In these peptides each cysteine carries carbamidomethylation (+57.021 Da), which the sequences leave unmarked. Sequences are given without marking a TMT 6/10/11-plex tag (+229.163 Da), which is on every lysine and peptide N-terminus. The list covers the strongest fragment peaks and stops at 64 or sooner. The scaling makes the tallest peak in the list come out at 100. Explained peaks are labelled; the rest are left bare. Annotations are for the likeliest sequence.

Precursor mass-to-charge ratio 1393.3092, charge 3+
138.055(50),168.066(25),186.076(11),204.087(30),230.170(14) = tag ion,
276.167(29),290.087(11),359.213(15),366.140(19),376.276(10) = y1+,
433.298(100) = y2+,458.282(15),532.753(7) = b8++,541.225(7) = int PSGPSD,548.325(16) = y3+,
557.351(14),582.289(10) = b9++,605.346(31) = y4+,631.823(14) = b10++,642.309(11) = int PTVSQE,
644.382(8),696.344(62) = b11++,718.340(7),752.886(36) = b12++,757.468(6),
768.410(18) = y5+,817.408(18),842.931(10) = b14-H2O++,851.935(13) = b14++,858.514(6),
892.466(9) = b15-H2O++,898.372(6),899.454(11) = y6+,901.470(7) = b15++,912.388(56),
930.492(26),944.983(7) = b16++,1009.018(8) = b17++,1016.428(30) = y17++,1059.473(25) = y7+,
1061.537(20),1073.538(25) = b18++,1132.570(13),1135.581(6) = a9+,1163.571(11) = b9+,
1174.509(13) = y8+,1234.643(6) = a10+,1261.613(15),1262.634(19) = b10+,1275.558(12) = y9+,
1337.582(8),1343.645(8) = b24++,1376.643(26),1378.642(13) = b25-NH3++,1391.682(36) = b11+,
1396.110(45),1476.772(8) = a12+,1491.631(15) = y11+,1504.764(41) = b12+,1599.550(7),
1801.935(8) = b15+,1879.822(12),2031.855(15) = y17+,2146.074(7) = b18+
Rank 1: RCSETGGSVVELPTVSQEPSGPSDSETDCMYGN[+0.9840]GK via the M+1 peak
Posterior probability: 0.90
Modifications: deamidation on N33
Monoisotopic mass: 4175.8975 Da
Species: Mus musculus

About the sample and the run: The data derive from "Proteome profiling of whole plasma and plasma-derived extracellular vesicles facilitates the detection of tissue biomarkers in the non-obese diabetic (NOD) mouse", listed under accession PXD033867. Species sampled: Mus musculus. Conditions of this sample: strain: NOD; fraction: HiRIEF fraction 02. The peptides come from proteins digested with trypsin. Instrument = Q Exactive HF; fragmentation = HCD.